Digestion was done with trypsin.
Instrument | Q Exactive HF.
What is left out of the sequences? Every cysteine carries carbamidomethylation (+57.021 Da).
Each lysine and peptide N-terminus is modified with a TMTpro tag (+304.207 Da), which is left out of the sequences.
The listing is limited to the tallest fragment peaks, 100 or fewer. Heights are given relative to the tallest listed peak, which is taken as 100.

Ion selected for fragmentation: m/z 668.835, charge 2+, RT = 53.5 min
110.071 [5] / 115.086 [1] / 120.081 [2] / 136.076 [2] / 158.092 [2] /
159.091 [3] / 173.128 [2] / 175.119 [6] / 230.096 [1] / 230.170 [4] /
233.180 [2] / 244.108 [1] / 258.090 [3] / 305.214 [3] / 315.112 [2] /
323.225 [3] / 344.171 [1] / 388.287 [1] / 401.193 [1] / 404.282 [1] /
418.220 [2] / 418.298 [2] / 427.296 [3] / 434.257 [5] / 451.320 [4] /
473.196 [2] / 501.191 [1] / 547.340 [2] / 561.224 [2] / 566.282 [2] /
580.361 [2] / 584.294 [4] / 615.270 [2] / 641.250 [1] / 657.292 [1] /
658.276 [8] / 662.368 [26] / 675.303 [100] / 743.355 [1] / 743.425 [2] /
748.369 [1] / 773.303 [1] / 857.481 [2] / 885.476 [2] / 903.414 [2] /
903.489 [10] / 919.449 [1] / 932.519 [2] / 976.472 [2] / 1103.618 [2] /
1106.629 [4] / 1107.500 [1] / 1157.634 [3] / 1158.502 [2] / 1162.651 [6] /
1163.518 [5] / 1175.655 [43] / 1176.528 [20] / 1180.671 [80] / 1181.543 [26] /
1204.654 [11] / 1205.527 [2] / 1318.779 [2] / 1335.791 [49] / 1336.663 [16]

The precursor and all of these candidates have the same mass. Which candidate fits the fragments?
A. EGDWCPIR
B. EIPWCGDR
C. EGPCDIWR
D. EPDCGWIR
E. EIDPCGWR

It's E: EIDPCGWR. b and y ions that find a matching peak: 3 for A, 4 for B, 5 for C, 3 for D and 9 for E.

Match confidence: 0.99
Fragment ions: 175.12 y1, 418.22 y3, 675.30 y5, 903.41 y7, 434.26 b1, 547.34 b2, 662.37 b3, 919.45 b5, 976.47 b6, 158.09 y1-NH3, 344.17 y2-NH3, 401.19 y3-NH3, 561.22 y4-NH3, 658.28 y5-NH3, 773.30 y6-NH3, 1336.66 parent, 315.11 internal-PCG, 501.19 internal-PCGW, 159.09 Imm-W, 305.21 whole tag